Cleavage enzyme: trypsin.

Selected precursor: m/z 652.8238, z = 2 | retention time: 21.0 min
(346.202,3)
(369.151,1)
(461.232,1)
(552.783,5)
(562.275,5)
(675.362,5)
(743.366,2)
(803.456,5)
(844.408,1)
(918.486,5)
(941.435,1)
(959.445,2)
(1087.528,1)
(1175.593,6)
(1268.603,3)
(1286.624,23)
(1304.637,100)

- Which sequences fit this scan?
  EAWDKLTDAQK, confident, 99%

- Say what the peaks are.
  y3 = 346.20; b3-H2O = 369.15; y4 = 461.23; y9^2 = 552.78; y5 = 562.28; y6 = 675.36; b6 = 743.37; y7 = 803.46; b7 = 844.41; y8 = 918.49; b8-H2O = 941.44; b8 = 959.45; y9-NH3 = 1087.53; y10 = 1175.59; precursor = 1304.64

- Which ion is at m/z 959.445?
  At m/z 959.445 the ion is b8, which denotes the first 8 residues (EAWDKLTD), charge 1+.

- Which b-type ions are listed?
  b6, b7 and b8.

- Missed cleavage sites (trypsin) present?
  The sequence shows 1: after K5.